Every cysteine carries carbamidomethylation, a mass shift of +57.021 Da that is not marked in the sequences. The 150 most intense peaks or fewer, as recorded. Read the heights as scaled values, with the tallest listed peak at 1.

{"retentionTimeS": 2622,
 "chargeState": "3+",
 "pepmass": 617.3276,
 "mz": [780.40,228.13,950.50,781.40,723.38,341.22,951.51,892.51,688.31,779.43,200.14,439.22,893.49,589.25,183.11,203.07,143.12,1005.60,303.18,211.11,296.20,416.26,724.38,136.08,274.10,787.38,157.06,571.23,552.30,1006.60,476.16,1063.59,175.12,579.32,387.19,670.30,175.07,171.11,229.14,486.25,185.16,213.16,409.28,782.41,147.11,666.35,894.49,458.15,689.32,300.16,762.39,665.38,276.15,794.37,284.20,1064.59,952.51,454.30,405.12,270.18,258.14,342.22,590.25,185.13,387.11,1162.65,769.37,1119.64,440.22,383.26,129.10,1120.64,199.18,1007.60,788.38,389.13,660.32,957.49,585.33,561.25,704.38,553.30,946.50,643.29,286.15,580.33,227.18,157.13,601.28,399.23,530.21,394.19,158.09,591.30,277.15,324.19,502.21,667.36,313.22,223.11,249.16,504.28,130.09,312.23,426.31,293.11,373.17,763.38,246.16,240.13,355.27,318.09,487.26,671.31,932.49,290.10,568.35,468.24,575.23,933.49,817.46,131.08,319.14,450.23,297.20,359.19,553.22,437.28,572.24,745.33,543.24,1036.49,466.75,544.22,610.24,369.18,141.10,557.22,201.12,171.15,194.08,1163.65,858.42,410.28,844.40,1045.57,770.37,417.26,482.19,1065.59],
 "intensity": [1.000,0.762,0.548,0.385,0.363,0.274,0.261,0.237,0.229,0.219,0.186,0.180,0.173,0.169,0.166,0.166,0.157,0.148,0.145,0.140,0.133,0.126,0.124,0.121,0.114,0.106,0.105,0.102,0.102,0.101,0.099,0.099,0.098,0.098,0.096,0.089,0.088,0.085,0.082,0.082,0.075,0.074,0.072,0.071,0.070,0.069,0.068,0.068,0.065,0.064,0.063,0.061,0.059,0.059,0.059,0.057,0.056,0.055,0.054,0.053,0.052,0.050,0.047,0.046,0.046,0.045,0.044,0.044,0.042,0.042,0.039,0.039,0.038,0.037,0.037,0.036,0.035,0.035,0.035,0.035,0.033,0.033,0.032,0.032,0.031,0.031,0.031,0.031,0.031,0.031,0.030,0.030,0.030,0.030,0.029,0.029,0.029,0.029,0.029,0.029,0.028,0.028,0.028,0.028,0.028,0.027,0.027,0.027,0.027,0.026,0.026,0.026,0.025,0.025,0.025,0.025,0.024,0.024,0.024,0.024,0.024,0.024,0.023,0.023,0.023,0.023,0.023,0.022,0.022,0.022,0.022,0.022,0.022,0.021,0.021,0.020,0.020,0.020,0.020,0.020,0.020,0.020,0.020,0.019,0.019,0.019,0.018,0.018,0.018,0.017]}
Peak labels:
175.12: y1 +R
246.16: y2 +A
303.18: y3 +G
416.26: y4 +L
579.32: y5 +Y
666.35: y6 +S
723.38: y7 +G
780.40: y8 +G
950.50: y10 +GI
1063.59: y11 +I
1162.65: y12 +V
203.07: b2 +SD
290.10: b3 +S
405.12: b4 +D
476.16: b5 +A
589.25: b6 +L
688.31: b7 +V
787.38: b8 +V
957.49: b10 +IG
158.09: y1-NH3
286.15: y3-NH3
762.39: y8-H2O
763.38: y8-NH3
932.49: y10-H2O
466.75: y10-H2O²⁺
1045.57: y11-H2O
387.11: b4-H2O
458.15: b5-H2O
571.23: b6-H2O
670.30: b7-H2O
769.37: b8-H2O
175.07: a2
561.25: a6
660.32: a7
143.12: IG-CO internal
157.13: AL-CO internal
171.11: IG internal
185.13: AL internal
185.16: LV-CO internal
213.16: LV internal
228.13: GIG internal
249.16: YL-CO internal
270.18: VIG internal
274.10: SDA internal
277.15: YL internal
284.20: ALV internal
300.16: DAL internal
312.23: LVV internal
318.09: DSD internal
341.22: IGIG internal
383.26: ALVV internal
387.19: SDAL internal
389.13: DSDA internal
136.08: imm(Y)
229.14: GIG internal+i
342.22: IGIG internal+i
417.26: y4+i
572.24: b6-H2O+i
580.33: y5+i
590.25: b6+i
667.36: y6+i
671.31: b7-H2O+i
689.32: b7+i
724.38: y7+i
770.37: b8-H2O+i
781.40: y8+i
782.41: y8+2i
788.38: b8+i
951.51: y10+i
952.51: y10+2i
1064.59: y11+i
1065.59: y11+2i
1163.65: y12+i
What it could be: {"SDSDALVVIGIGGSYLGAR": 0.99}
PTMs: none
Chemical formula: C80H132N22O28
Theoretical neutral mass: 1848.9581 Da
Precursor error: +1.5 ppm
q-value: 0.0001
Species: Acetivibrio thermocellus
Residues whose order the peaks leave open: S1-D2
Probable second peptide in the scan: EEHVDIAIEILDESIK [z=3] - y1 147.11, y5 591.30, b5 610.24, y6 704.38, b7 794.37, y7 817.46, y8 946.50, b9 1036.49

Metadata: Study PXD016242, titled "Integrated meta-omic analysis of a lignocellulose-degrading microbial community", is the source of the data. Conditions of this sample: organism: SEM1b microbial consortium (Ruminiclostridium thermocellum, Coprothermobacter proteolyticus, Methanothermobacter thermautotrophicus and others); material: cells from culture; medium: spruce cellulose medium; time: 18 h. The protease here was trypsin. Spectra were acquired by HCD fragmentation; the instrument was Q Exactive.